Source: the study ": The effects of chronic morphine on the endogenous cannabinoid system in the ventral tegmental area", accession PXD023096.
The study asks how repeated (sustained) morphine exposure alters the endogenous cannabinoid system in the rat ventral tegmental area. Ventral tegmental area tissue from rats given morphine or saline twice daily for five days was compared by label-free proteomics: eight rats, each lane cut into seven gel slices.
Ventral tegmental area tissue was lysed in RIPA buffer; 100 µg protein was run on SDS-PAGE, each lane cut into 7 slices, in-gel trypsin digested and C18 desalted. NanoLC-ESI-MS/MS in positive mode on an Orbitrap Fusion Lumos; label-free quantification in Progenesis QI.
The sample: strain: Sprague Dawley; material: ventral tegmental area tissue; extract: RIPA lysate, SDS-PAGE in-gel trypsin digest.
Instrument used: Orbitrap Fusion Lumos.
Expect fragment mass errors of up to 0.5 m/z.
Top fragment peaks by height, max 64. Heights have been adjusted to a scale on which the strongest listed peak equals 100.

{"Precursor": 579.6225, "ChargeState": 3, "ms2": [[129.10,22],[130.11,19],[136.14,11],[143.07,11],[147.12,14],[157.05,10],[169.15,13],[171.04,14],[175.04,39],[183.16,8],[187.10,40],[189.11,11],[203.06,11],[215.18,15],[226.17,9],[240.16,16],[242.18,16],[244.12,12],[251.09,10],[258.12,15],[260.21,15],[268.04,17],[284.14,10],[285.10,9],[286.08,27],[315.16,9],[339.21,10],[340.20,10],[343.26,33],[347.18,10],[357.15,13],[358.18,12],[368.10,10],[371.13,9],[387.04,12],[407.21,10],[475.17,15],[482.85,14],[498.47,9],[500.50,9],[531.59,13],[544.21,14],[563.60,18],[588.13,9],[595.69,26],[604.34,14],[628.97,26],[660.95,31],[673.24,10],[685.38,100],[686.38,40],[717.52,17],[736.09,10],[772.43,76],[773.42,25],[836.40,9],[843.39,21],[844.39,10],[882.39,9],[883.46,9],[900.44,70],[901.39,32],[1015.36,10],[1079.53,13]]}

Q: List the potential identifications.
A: DSTLLQDKYEHM(ox)LK
Confidence: 99%

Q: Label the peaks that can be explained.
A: a2+ = 175.04 | y10++ = 660.95 | b3-H2O+ = 286.08 | y1-H2O+ = 129.10 | y11++ = 717.52 | y2-H2O+ = 242.18 | y2+ = 260.21 | y7++ = 482.85 | y4+ = 544.21 | y9++ = 604.34 | y1+ = 147.12 | y8+ = 1079.53 | imm. Y = 136.14 | b2+ = 203.06 | y3+ = 407.21 | y5+ = 673.24 | y6+ = 836.40

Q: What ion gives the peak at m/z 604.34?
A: The identity of the m/z 604.34 peak is y9++: the last 9 residues (QDKYEHMLK), charge 2+.

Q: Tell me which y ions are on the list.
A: y1, y2, y3, y4, y5, y6, y7, y8, y9, y10 and y11.

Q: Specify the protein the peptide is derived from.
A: CAP-Gly domain-containing linker protein 2 (Clip2, O55156), residues 560 to 573.

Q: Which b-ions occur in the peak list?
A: b2.